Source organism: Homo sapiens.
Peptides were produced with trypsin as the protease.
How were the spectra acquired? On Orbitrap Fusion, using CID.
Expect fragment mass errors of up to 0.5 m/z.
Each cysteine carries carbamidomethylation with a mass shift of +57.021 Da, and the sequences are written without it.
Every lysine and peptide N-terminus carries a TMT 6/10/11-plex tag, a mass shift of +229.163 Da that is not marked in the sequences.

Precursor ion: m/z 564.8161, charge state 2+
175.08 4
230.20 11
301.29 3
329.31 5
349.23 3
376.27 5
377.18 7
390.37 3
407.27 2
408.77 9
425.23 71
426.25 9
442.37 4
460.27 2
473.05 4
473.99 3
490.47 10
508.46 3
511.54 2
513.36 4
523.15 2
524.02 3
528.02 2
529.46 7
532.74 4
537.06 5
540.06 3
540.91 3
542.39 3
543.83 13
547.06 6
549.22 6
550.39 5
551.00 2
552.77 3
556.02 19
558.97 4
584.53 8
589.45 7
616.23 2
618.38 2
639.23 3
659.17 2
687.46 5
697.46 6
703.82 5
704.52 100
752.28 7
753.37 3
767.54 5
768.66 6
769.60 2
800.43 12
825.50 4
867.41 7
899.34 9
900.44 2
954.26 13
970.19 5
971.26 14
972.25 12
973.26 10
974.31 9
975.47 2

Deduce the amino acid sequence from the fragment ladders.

The precursor m/z of 564.8161 at charge 2+ translates to a neutral mass of 1127.618 Da.

y series (read from the C-terminus; start 19.018, water plus a proton):
y1 175.08: +156.06 = R
y3 425.23: +250.15 = a gap (could be H + L/I, or S + Y, in either order)
y5 639.23: +214.00 = a gap (could be D + V, or L/I + T, in either order)
y6 752.28: +113.05 = L/I
Interval from the last y ion to the full peptide (MH+): 376.34 = F with the terminal +229.16

Take a proton (1.007) as the start and read the b series from the N-terminus:
b1 377.18: +376.17 = F with the terminal +229.16
b2 490.47: +113.29 = L/I
b3 589.45: +98.98 = V
b4 704.52: +115.07 = D
b5 867.41: +162.89 = Y
b6 954.26: +86.85 = S
Gap between the last b ion and the whole peptide (MH+, less water): 156.35 = R

For the matched peptide, FIVDYSR, the calculated mass is 1127.618 Da. Caveat: nothing in these steps tells L from I.

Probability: 99%
Ions assigned:
y(1): 175.08
y(3): 425.23
y(5): 639.23
y(6): 752.28
b(1): 377.18
b(2): 490.47
b(3): 589.45
b(4): 704.52
b(5): 867.41
b(6): 954.26
y(3)-H2O: 407.27
y(4)-NH3: 523.15
a(1): 349.23
parent-H2O^2: 556.02
y(3) iso1: 426.25
y(6) iso1: 753.37